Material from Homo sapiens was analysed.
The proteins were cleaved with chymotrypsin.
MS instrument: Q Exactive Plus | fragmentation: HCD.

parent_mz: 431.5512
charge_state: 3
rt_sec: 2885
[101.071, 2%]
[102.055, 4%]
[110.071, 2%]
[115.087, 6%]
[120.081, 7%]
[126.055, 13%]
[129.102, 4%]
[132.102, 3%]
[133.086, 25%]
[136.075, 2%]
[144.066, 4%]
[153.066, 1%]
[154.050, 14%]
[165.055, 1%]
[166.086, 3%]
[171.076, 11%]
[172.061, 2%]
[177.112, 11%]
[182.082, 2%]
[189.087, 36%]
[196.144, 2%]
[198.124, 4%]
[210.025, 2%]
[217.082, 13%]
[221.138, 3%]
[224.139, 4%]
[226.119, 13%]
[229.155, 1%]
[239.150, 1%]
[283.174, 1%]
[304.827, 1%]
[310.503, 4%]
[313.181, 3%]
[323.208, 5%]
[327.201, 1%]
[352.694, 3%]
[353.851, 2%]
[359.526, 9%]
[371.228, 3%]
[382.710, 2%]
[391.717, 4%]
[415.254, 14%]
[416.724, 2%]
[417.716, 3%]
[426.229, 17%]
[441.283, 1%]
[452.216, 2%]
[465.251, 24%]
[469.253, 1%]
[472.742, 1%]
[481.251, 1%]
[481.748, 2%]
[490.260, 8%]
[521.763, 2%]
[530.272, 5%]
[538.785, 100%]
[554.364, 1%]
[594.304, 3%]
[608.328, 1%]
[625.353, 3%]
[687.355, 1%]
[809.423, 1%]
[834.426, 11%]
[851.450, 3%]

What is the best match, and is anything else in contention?
1. SEPQPERRFF, very strong, 99%

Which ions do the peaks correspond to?
101.07 → immonium Q
102.06 → immonium E
120.08 → immonium F
166.09 → y1
189.09 → a2
198.12 → int PQ-CO
217.08 → b2
226.12 → int PQ
313.18 → y4²⁺
359.53 → y8³⁺
417.72 → y6-NH3²⁺
426.23 → y6²⁺
452.22 → int EPQP
469.25 → y3
481.25 → y7-H2O²⁺
481.75 → b8-H2O²⁺
490.26 → y7²⁺
530.27 → y8-NH3²⁺
538.79 → y8²⁺
594.30 → y9-H2O²⁺
608.33 → y4-NH3
625.35 → y4
834.43 → y6-NH3
851.45 → y6